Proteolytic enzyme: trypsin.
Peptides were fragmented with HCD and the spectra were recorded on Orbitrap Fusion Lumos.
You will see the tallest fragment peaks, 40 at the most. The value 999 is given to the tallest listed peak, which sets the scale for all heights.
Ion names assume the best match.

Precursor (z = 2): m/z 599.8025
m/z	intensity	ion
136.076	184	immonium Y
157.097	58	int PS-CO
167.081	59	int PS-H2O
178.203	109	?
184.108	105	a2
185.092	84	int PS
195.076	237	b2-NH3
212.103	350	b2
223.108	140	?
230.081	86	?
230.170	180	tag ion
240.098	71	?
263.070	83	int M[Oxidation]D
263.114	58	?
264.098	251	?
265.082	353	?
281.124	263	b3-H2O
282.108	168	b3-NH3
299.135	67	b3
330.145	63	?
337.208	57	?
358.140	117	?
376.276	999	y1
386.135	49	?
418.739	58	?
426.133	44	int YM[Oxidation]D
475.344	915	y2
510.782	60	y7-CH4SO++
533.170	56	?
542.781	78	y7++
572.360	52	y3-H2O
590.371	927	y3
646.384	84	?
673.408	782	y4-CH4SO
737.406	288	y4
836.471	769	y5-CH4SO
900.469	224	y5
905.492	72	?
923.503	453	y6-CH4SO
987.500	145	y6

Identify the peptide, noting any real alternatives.
1. NPSYM[Oxidation]DVK[TMT6plex], 99%

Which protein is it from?
Microsomal triglyceride transfer protein large subunit (Mttp, O08601), residues 550 to 557.